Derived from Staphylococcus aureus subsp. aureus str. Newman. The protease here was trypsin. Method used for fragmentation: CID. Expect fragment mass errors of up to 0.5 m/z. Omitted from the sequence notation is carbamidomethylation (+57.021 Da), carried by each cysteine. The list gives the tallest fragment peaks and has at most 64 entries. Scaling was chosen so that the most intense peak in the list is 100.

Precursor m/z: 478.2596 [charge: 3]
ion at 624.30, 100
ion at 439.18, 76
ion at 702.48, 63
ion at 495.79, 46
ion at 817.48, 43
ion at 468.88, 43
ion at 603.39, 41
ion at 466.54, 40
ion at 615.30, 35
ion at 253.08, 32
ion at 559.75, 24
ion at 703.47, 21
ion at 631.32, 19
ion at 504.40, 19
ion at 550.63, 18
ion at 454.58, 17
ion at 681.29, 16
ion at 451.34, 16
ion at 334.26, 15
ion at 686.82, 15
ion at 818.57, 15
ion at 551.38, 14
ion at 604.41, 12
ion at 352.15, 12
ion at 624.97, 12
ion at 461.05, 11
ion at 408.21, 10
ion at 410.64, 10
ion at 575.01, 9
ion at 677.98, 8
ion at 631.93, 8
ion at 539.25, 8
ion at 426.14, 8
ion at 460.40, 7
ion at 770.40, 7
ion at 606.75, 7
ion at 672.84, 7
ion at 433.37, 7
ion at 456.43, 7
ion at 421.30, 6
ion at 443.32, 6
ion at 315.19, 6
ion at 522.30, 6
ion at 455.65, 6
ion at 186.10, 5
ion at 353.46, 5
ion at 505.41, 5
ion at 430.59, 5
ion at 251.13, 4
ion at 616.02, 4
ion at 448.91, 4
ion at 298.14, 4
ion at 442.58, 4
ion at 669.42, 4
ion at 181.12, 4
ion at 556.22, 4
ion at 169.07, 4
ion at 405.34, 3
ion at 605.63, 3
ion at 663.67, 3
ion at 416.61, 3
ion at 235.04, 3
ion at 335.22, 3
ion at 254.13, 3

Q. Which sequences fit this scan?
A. ANEQLGNHIITSK[+8.0142]
Chance of being right: 0.99
Close rivals: -

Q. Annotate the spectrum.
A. 456.43 (y4), 410.64 (y7++ +NHI), 439.18 (y8++ +G), 495.79 (y9++ +L), 559.75 (y10++ +Q), 624.30 (y11++ +E), 681.29 (y12++ +N), 186.10 (b2 +AN), 315.19 (b3 +E), 443.32 (b4 +Q), 556.22 (b5 +L), 169.07 (b2-NH3), 426.14 (b4-NH3), 539.25 (b5-NH3)

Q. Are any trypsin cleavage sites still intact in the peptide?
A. No missed sites.

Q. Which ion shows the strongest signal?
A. The ion observed at m/z 624.30 is y11++. It represents the last 11 residues (EQLGNHIITSK), charge 2+.